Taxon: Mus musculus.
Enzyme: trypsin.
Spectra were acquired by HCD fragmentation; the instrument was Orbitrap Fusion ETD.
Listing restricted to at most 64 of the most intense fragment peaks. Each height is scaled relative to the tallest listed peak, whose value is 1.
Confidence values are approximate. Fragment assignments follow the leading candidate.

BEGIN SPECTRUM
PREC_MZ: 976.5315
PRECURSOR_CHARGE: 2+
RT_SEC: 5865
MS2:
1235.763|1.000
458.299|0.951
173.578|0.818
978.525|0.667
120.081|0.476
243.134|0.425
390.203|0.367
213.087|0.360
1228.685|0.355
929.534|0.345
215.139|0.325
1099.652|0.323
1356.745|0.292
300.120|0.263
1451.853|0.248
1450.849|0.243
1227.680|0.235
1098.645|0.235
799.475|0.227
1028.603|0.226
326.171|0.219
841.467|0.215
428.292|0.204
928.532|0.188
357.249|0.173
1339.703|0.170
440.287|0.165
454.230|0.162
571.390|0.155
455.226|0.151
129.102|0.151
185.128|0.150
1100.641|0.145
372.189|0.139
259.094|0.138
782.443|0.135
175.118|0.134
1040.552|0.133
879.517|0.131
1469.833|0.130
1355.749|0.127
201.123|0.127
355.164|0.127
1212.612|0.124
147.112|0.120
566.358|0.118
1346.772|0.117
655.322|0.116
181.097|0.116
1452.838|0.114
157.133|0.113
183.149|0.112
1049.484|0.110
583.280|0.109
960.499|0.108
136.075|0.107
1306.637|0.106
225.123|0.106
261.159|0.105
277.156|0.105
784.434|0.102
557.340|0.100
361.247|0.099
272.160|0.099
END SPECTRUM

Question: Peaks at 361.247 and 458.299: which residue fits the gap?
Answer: A residue mass of 97.053, that of proline (P), matches the observed gap of 97.052.

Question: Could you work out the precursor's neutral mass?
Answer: Take the m/z, subtract 1.00728, multiply what remains by 2, and you get 1951.048 Da.

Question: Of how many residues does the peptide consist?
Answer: It contains 18 residues.

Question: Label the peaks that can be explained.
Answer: y4 = 458.299, y11 M+1 = 1228.685, y11 = 1227.680, y10 = 1098.645, y8 = 928.532, y4-H2O = 440.287, y5 = 571.390, y1-H2O = 129.102, b2 = 185.128, y12 = 1355.749, y1 = 147.112, a2 = 157.133, y3 = 361.247, b3 = 272.160

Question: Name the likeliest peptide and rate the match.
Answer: LASPDLQEAVEEVLPTLK (almost certain)

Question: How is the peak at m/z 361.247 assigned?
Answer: You are looking at y3 at m/z 361.247, which corresponds to the last 3 residues (TLK), charge 1+.